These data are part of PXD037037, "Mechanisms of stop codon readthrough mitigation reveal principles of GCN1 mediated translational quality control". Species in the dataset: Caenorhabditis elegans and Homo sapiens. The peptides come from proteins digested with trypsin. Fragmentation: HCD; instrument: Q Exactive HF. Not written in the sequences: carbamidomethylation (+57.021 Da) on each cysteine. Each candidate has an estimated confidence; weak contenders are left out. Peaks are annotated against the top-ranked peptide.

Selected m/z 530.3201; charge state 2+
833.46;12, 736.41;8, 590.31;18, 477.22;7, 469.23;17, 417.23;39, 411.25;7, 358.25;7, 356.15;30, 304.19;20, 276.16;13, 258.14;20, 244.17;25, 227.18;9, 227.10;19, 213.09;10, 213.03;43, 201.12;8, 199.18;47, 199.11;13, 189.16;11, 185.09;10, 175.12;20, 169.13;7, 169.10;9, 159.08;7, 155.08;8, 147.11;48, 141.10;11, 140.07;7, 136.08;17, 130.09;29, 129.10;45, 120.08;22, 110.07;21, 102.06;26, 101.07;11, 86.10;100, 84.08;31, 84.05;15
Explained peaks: 84.08 is immonium K-NH3; 86.10 is immonium L/I; 110.07 is immonium H; 129.10 is y(1)-H2O; 130.09 is y(1)-NH3; 147.11 is y(1); 155.08 is int. PG; 199.18 is a(2); 227.18 is b(2); 244.17 is y(2); 417.23 is y(8)²⁺; 477.22 is int. PGAHN; 590.31 is int. PGAHNL; 736.41 is y(7); 833.46 is y(8)
Top hit: IIPGAHNLPK 90%
Mods: none
Mass error: +1.9 ppm
Cleavages seen: 4 of 9
Protein's organism: Caenorhabditis elegans
Neutral mass: 1058.626 Da
Residues whose order the peaks leave open: G4-L8